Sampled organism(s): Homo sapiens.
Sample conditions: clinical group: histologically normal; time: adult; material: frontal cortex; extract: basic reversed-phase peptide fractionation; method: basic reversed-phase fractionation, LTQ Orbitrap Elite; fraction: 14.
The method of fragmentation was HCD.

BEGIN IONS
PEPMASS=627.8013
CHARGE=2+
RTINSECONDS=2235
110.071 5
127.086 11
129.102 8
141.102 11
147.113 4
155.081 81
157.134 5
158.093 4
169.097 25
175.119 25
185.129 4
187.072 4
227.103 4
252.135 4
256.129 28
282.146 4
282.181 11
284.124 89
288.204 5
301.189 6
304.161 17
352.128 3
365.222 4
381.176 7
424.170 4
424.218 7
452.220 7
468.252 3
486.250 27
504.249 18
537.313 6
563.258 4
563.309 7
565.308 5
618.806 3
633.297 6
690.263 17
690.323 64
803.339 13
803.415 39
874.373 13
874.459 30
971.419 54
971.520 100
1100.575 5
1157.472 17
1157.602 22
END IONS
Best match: PGEPALGEAEER [0.99]
Modified residues: none
Molecular formula: C52H83N15O21
Calculated mass: 1253.5888 Da
Precursor error: -0.6 ppm
Protein match: Microtubule-associated protein 1A (MAP1A, P78559)
Protein positions: 972-983
Protein's organism: Homo sapiens
Measured neutral mass: 1253.588 Da
Stretches of unproven order: P1-G2, L6-E10
Marked peaks: a2 at 127.086 | b2 at 155.081 | y1-NH3 at 158.093 | y1 at 175.119 | a3 at 256.129 | PAL internal at 282.181 | b3 at 284.124 | y2 at 304.161 | b4 at 381.176 | a5 at 424.218 | b5 at 452.220